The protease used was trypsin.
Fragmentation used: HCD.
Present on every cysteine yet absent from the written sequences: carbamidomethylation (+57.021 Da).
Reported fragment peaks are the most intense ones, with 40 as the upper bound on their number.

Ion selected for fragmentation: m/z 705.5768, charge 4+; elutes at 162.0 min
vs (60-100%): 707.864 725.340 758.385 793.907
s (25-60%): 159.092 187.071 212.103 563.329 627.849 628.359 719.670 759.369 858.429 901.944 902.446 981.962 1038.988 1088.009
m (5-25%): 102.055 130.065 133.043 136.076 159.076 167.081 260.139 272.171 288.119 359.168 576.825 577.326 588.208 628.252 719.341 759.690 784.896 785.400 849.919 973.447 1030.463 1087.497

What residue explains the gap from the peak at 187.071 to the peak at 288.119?
Peak-to-peak difference 101.048; matches threonine (T), residue mass 101.048.

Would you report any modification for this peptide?
No modification to report.

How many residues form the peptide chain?
A total of 25 residues.

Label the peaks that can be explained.
272.171: y2+ | 563.329: y10++ | 627.849: y11++ | 707.864: y12++ | 758.385: y13++ | 793.907: y14++ | 858.429: y15++ | 901.944: y16++ | 981.962: y17++ | 1038.988: y18++ | 1087.497: y19++ | 725.340: y19+++ | 187.071: b2+ | 288.119: b3+ | 784.896: y14-H2O++ | 785.400: y14-NH3++ | 849.919: y15-NH3++ | 973.447: y17-NH3++ | 1030.463: y18-NH3++ | 159.076: a2+ | 212.103: internal PN | 588.208: internal PNCSE | 102.055: immonium E | 133.043: immonium C(cam) | 159.092: immonium W | 902.446: y16++ isotope

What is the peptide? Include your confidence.
GETWATPNCSEATCEGNNVISLRPR, probability 99%

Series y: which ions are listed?
y2, y10, y11, y12, y13, y14, y15, y16, y17, y18 and y19.

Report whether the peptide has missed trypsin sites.
The peptide contains none.

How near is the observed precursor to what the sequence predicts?
m/z (calc) = 705.5763; error = +0.6 ppm.